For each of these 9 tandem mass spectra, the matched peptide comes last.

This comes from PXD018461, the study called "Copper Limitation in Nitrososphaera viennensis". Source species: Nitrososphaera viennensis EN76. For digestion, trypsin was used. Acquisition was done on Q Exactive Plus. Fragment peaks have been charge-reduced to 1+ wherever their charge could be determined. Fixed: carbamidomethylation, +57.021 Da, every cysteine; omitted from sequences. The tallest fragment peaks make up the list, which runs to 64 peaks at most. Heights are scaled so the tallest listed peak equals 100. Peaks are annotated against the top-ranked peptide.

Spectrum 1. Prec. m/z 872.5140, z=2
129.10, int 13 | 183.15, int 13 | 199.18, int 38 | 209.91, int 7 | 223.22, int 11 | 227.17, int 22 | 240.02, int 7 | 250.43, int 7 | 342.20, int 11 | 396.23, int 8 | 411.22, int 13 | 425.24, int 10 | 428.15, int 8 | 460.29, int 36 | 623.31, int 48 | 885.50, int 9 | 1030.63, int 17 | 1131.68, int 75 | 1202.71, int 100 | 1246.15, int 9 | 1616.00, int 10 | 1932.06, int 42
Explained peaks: y1-H2O = 129.10; a2 = 199.18; b2 = 227.17; b3 = 342.20; b4-H2O = 425.24; y4 = 460.29; y10 = 1030.63; y11 = 1131.68; y12 = 1202.71
Sequence: IIDTVATSTAVLVANKK
Match probability: 0.90
Alternatives: none
Elemental formula: C77H138N20O25; Monoisotopic mass: 1743.0142 Da; From protein: ATP phosphoribosyltransferase (hisG, A0A060HMB2); Taxon: Nitrososphaera viennensis

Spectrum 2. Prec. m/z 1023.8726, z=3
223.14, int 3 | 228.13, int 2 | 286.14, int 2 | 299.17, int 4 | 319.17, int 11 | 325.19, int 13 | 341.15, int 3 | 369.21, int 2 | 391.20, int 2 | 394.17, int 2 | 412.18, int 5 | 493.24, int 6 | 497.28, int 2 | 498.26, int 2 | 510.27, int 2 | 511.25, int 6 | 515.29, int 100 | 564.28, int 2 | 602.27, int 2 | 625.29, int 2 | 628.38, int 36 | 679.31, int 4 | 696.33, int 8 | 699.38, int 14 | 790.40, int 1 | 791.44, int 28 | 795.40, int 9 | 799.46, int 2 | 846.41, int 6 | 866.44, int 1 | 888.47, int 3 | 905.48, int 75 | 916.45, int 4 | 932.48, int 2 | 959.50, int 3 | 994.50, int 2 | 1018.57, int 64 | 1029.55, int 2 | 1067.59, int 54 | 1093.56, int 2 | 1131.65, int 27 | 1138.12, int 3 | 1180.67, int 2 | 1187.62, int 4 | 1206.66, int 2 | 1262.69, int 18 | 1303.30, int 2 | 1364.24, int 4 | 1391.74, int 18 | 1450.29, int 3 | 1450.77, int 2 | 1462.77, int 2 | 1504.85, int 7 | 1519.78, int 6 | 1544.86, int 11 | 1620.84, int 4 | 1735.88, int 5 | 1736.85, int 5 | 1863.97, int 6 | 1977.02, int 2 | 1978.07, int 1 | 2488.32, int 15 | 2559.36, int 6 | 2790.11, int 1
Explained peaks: QV internal = 228.13; b3 = 286.14; VAQ internal = 299.17; y3 = 319.17; ADGP internal = 341.15; LNY internal = 391.20; b6-H2O = 493.24; y5-H2O = 497.28; y5-NH3 = 498.26; b6 = 511.25; y5 = 515.29; b7-H2O = 564.28; y6 = 628.38; b8-NH3 = 679.31; b8 = 696.33; y7 = 791.44; b9 = 795.40; b10 = 866.44; y8-NH3 = 888.47; y8 = 905.48; y17++ = 932.48; b11 = 994.50; y9 = 1018.57; y19-H2O++ = 1029.55; b12 = 1093.56; y10 = 1131.65; y21++ = 1138.12; b13 = 1206.66; y11 = 1262.69; y26++ = 1364.24; y12 = 1391.74; y13 = 1462.77; y14 = 1519.78; y15 = 1620.84; y16 = 1735.88; y17 = 1863.97; y18 = 1977.02; y23 = 2488.32; y24 = 2559.36
Sequence: VADGPAANVAQVLKDTGAEMLLNYLPVGSR
Match probability: 0.99
Alternatives: none
Elemental formula: C134H221N37O43S; Monoisotopic mass: 3068.5965 Da; From protein: Myo-inositol-1-phosphate synthase (ino, A0A060HMU4); Taxon: Nitrososphaera viennensis

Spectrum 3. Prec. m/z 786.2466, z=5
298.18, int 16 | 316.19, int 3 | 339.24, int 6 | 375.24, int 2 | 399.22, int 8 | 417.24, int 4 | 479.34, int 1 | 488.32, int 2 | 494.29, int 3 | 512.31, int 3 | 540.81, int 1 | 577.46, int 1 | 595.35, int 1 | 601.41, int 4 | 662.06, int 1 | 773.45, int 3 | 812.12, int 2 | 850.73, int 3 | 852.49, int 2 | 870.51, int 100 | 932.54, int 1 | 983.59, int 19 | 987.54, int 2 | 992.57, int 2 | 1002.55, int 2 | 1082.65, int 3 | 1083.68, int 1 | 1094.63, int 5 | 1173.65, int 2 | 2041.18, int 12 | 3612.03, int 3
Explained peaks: b3-H2O = 298.18; b3 = 316.19; PLK internal = 339.24; y3 = 375.24; b4-H2O = 399.22; b4 = 417.24; y4 = 488.32; b5-H2O = 512.31; y5 = 601.41; y19+++ = 662.06; y7 = 773.45; y8-H2O = 852.49; y8 = 870.51; y9 = 983.59; y19++ = 992.57; y10 = 1082.65; y21++ = 1094.63; y23++ = 1173.65; y20 = 2041.18; y35 = 3612.03
Sequence: TTLTLTPLKPTDVLSSAFGGTTKDITGKVLPGDIISIR
Match probability: 0.90
Alternatives: none
Elemental formula: C176H300N44O56; Monoisotopic mass: 3926.1980 Da; From protein: Uncharacterized protein (NVIE_016740, A0A060HS03); Taxon: Nitrososphaera viennensis

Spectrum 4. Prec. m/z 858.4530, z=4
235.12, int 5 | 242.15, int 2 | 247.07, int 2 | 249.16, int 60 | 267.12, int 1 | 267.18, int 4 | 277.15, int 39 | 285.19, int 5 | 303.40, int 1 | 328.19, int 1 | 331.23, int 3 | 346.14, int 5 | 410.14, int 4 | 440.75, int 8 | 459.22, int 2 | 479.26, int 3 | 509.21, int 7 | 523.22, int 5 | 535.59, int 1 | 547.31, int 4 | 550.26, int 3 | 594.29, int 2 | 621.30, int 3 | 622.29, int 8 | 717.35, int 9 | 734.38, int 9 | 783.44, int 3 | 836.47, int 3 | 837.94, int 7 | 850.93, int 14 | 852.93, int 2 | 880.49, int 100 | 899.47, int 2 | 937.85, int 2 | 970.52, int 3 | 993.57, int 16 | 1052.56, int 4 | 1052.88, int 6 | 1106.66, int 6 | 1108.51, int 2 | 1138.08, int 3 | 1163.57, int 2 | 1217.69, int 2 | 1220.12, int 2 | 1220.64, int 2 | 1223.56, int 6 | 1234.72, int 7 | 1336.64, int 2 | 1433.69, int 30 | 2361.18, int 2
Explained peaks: PH internal = 235.12; QI internal = 242.15; MD internal = 247.07; a2 = 249.16; b2 = 277.15; DVI internal = 328.19; y3 = 331.23; MDV internal = 346.14; YMD internal = 410.14; y8++ = 440.75; YMDV internal = 509.21; b4 = 523.22; y5 = 547.31; PHVTD internal = 550.26; a5 = 594.29; PHVTDA internal = 621.30; b5 = 622.29; y7 = 783.44; y8 = 880.49; y24+++ = 899.47; y9 = 993.57; y10 = 1106.66; y11-NH3 = 1217.69; y11 = 1234.72
Sequence: IYMDVIAAEREGKYLGQCVQIIPHVTDAIK
Match probability: 0.90
Alternatives: none
Elemental formula: C153H248N40O45S2; Monoisotopic mass: 3429.7789 Da; From protein: CTP synthase (pyrG, A0A060HNG8); Taxon: Nitrososphaera viennensis

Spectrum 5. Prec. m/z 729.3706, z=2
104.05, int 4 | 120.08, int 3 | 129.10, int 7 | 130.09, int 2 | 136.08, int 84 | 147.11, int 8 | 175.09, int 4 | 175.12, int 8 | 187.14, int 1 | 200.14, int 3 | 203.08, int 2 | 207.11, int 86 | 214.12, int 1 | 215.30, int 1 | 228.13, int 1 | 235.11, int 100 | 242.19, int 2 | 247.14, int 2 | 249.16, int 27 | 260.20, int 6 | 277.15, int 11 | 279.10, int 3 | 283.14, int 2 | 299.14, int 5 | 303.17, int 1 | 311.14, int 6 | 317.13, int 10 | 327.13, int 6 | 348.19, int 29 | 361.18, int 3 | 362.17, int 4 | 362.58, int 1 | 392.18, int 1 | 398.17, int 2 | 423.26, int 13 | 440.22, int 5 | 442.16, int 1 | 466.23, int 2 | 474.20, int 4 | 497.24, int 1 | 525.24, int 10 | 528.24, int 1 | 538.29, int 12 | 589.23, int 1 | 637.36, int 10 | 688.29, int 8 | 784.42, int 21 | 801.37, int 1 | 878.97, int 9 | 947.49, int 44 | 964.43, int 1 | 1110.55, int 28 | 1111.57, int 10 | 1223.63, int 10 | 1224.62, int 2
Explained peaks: Imm-F = 120.08; y1-H2O = 129.10; y1-NH3 = 130.09; Imm-Y = 136.08; y1 = 147.11; a2 = 207.11; b2 = 235.11; y2-H2O = 242.19; FV internal = 247.14; YL-CO internal = 249.16; y2 = 260.20; YL internal = 277.15; DY internal = 279.10; YF-CO internal = 283.14; YY-CO internal = 299.14; YF internal = 311.14; YY internal = 327.13; b3 = 348.19; FVD internal = 362.17; DYL internal = 392.18; y3 = 423.26; YLY internal = 440.22; YYF internal = 474.20; YFVD internal = 525.24; y4 = 538.29; y5 = 637.36; y6 = 784.42; y7 = 947.49; y8 = 1110.55; y9 = 1223.63
Sequence: AYLYYFVDYLK
Match probability: 0.99
Alternatives: none
Elemental formula: C75H100N12O18; Monoisotopic mass: 1456.7279 Da; From protein: Putative methyltransferase type 11 (NVIE_007720, A0A060HN51); Taxon: Nitrososphaera viennensis

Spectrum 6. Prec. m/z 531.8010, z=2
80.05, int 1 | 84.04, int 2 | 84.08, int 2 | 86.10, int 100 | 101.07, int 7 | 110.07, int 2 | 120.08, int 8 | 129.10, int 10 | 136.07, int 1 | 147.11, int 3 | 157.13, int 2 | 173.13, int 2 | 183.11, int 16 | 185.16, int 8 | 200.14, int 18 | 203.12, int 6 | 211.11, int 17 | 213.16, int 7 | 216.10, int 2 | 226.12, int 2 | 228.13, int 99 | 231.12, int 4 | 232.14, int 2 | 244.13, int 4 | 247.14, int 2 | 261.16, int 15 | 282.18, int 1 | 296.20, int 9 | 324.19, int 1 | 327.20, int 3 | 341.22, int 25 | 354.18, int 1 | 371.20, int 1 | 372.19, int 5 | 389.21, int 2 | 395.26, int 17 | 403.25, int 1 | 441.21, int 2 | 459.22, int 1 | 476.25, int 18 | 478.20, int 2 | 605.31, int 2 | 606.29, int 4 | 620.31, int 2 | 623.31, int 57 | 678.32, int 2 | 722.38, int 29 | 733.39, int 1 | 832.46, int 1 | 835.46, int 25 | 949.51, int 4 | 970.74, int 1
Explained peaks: Imm-Q-NH3 = 84.04; Imm-K-NH3 = 84.08; Imm-L/I = 86.10; Imm-Q = 101.07; Imm-F = 120.08; y1-H2O = 129.10; y1 = 147.11; LV-CO internal = 185.16; a2 = 200.14; b2-NH3 = 211.11; LV internal = 213.16; SQ internal = 216.10; b2 = 228.13; y2-NH3 = 244.13; VF internal = 247.14; y2 = 261.16; b3-NH3 = 324.19; NLV internal = 327.20; b3 = 341.22; y3-H2O = 371.20; y3-NH3 = 372.19; y3 = 389.21; y4-NH3 = 459.22; y4 = 476.25; y5-NH3 = 606.29; y5 = 623.31; y6 = 722.38; y7 = 835.46; y8 = 949.51
Sequence: LNLVFSQNK
Match probability: 0.99
Alternatives: none
Elemental formula: C48H79N13O14; Monoisotopic mass: 1061.5869 Da; From protein: Large ribosomal subunit protein uL10 (rpl10p, A0A060HH77); Taxon: Nitrososphaera viennensis

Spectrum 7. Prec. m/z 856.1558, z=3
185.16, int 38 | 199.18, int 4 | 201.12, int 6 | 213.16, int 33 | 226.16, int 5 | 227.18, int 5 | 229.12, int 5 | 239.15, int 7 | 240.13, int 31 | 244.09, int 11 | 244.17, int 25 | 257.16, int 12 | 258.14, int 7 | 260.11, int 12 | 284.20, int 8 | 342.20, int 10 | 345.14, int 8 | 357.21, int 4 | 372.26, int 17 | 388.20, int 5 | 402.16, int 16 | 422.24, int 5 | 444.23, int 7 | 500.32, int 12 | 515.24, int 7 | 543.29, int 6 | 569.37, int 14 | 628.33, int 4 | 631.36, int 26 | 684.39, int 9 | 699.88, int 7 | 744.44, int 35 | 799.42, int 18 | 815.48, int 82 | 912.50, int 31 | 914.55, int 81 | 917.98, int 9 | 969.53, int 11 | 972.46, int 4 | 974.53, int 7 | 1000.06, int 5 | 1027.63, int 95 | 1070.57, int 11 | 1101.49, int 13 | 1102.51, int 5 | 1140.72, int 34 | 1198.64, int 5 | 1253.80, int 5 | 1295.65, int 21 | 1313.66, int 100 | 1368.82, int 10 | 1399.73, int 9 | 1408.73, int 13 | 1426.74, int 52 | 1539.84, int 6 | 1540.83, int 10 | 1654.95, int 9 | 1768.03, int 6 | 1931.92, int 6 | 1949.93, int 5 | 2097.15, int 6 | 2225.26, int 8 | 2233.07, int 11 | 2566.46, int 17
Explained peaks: a2 = 185.16; LI-CO internal = 199.18; VE-CO internal = 201.12; b2 = 213.16; y2-H2O = 226.16; LI internal = 227.18; VE internal = 229.12; EK-H2O internal = 240.13; QD internal = 244.09; y2 = 244.17; QK internal = 257.16; EK internal = 258.14; MQ internal = 260.11; LVA internal = 284.20; b3 = 342.20; TQD internal = 345.14; VEK internal = 357.21; y3 = 372.26; MQK internal = 388.20; GTQD internal = 402.16; ALMQ internal = 444.23; y4 = 500.32; b5 = 569.37; y5 = 631.36; b6 = 684.39; y6 = 744.44; b7 = 799.42; y7 = 815.48; b8 = 912.50; y8 = 914.55; b9 = 969.53; y9 = 1027.63; b10 = 1070.57; y10 = 1140.72; b11 = 1198.64; y11 = 1253.80; b12-H2O = 1295.65; b12 = 1313.66; y12 = 1368.82; b13-H2O = 1408.73; b13 = 1426.74; y15 = 1654.95; y16 = 1768.03; y19 = 2097.15; y20 = 2225.26; precursor = 2566.46
Sequence: IVEKVDDIGTQDLILVALMQKPK
Match probability: 0.99
Alternatives: none
Elemental formula: C115H200N28O35S; Monoisotopic mass: 2565.4452 Da; From protein: Uncharacterized protein (NVIE_011440, A0A060HFI8); Taxon: Nitrososphaera viennensis

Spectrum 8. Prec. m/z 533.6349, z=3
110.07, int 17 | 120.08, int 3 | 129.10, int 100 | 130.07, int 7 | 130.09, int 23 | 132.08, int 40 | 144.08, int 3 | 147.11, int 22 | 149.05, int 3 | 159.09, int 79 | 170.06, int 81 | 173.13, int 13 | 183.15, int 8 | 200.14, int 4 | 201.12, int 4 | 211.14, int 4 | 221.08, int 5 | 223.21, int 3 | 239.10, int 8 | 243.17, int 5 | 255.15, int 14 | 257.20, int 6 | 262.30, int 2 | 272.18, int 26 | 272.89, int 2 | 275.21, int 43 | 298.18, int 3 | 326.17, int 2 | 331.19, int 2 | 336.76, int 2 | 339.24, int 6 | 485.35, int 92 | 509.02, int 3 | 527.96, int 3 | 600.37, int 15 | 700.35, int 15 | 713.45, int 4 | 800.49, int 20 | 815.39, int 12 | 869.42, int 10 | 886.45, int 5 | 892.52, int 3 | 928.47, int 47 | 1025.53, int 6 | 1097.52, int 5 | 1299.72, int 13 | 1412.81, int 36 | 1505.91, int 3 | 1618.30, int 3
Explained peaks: y1-H2O = 129.10; y1-NH3 = 130.09; y1 = 147.11; Imm-W = 159.09; SL-CO internal = 173.13; PI-CO internal = 183.15; SL internal = 201.12; PI internal = 211.14; y4++ = 243.17; y2-H2O = 257.20; a2 = 272.18; y2 = 275.21; LDP internal = 326.17; PIK internal = 339.24; y4 = 485.35; precursor-NH3+++ = 527.96; y5 = 600.37; y6 = 713.45; y7 = 800.49; b7-NH3 = 869.42; b7 = 886.45; b9-NH3 = 1097.52; y11 = 1299.72; y12 = 1412.81
Sequence: WLDREVSLDPIKK
Match probability: 0.99
Alternatives: none
Elemental formula: C73H119N19O21; Monoisotopic mass: 1597.8828 Da; From protein: Ketol-acid reductoisomerase (NADP(+)) (ilvC, A0A060HPS6); Taxon: Nitrososphaera viennensis

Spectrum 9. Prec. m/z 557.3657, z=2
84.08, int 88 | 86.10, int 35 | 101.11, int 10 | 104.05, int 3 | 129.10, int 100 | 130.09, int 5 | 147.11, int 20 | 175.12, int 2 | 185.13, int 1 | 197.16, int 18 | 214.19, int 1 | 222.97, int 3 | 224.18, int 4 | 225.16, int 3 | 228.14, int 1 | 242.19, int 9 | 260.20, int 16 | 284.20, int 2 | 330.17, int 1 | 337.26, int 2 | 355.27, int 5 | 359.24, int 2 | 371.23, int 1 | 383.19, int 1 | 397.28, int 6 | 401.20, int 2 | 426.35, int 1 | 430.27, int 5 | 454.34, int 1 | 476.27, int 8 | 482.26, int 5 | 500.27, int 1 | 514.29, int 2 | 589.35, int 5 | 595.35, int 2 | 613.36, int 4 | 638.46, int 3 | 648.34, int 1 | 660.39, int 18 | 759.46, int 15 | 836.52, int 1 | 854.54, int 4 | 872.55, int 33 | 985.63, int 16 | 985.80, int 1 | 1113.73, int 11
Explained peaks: Imm-K-NH3 = 84.08; Imm-L/I = 86.10; a1 = 101.11; y1-H2O = 129.10; y1-NH3 = 130.09; y1 = 147.11; AI internal = 185.13; a2 = 214.19; b2-H2O = 224.18; b2-NH3 = 225.16; b2 = 242.19; y2 = 260.20; LVA internal = 284.20; ISE internal = 330.17; b3-H2O = 337.26; b3 = 355.27; y3-H2O = 371.23; LLVA internal = 397.28; AISE internal = 401.20; b4 = 454.34; y4 = 476.27; y5 = 589.35; b6 = 638.46; y6 = 660.39; y7 = 759.46; b8-H2O = 836.52; b8 = 854.54; y8 = 872.55; y9 = 985.63; precursor = 1113.73
Sequence: KLLVAISEIK
Match probability: 0.99
Alternatives: none
Elemental formula: C52H96N12O14; Monoisotopic mass: 1112.7169 Da; From protein: Small ribosomal subunit protein uS13 (rps13p, A0A060HPB0); Taxon: Nitrososphaera viennensis